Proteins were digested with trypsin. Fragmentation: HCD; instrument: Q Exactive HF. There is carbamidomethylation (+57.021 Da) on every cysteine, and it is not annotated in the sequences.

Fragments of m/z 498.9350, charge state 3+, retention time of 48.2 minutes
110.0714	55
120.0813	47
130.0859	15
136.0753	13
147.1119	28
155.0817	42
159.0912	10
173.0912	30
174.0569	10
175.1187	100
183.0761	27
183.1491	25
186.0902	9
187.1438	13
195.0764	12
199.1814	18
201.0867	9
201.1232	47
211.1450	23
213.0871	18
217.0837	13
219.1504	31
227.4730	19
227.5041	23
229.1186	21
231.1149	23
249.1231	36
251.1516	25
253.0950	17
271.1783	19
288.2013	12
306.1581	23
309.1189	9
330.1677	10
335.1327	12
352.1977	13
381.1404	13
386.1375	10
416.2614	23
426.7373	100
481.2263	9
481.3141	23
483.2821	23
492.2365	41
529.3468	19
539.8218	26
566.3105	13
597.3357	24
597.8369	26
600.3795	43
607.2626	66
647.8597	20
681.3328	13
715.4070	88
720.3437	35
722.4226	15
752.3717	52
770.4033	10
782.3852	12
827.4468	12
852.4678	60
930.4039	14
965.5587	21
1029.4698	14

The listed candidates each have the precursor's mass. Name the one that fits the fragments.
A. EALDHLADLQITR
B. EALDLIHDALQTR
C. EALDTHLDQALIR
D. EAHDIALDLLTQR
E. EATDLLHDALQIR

The answer is E, EATDLLHDALQIR.

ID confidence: 0.99
Peak identities: 175.1187 y1, 288.2013 y2, 416.2614 y3, 529.3468 y4, 600.3795 y5, 715.4070 y6, 852.4678 y7, 426.7373 y7++, 965.5587 y8, 483.2821 y8++, 539.8218 y9++, 597.3357 y10++, 647.8597 y11++, 201.0867 b2, 271.1783 y2-NH3, 183.0761 b2-H2O, 173.0912 a2, 201.1232 int. DL-CO, 217.0837 int. TD, 229.1186 int. DL, 251.1516 int. LH, 253.0950 int. HD, 330.1677 int. TDL, 110.0714 imm H, 597.8369 y10++ iso1